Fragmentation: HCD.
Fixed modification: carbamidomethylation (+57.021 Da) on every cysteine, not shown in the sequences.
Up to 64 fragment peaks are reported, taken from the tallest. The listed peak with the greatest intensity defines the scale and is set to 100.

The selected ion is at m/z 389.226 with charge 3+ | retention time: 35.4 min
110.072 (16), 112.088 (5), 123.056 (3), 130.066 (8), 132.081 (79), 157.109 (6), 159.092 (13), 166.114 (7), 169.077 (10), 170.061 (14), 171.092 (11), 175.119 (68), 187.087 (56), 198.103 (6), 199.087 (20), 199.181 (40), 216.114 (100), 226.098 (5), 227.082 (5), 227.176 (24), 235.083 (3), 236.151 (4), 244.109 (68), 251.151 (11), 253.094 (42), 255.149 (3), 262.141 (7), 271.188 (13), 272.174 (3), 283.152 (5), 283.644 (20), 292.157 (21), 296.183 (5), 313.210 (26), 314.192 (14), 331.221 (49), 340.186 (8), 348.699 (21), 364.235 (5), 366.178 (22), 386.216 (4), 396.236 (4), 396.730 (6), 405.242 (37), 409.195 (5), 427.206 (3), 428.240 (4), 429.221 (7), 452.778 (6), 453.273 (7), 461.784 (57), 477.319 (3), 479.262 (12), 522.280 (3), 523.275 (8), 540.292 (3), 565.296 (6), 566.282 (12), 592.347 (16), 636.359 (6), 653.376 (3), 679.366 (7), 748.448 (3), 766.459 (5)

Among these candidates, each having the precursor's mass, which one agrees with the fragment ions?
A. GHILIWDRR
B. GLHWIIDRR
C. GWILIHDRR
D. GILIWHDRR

C (GWILIHDRR). A count of matched b and y ions gives 3 for A, 3 for B, 8 for C and 4 for D.

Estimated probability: 99%
Peak identities: 110.072 [imm(H)], 112.088 [imm(R-NH3)], 157.109 [y1-H2O], 159.092 [imm(W)], 166.114 [y2 2+], 175.119 [y1], 199.181 [int(IL-CO)], 216.114 [a2], 226.098 [b2-H2O], 227.176 [int(IL)], 244.109 [b2], 251.151 [int(IH)], 253.094 [int(HD)], 283.152 [y4-H2O 2+], 283.644 [y4-NH3 2+], 292.157 [y4 2+], 313.210 [y2-H2O], 314.192 [y2-NH3], 331.221 [y2], 340.186 [y5-NH3 2+], 348.699 [y5 2+], 364.235 [int(LIH)], 366.178 [int(IHD)], 396.236 [y6-H2O 2+], 396.730 [y6-NH3 2+], 405.242 [y6 2+], 409.195 [int(HDR)], 428.240 [y3-H2O], 429.221 [y3-NH3], 452.778 [y7-H2O 2+], 453.273 [y7-NH3 2+], 461.784 [y7 2+], 477.319 [int(ILIH)], 479.262 [int(LIHD)], 522.280 [int(IHDR)], 565.296 [y4-H2O], 566.282 [y4-NH3], 679.366 [y5-NH3]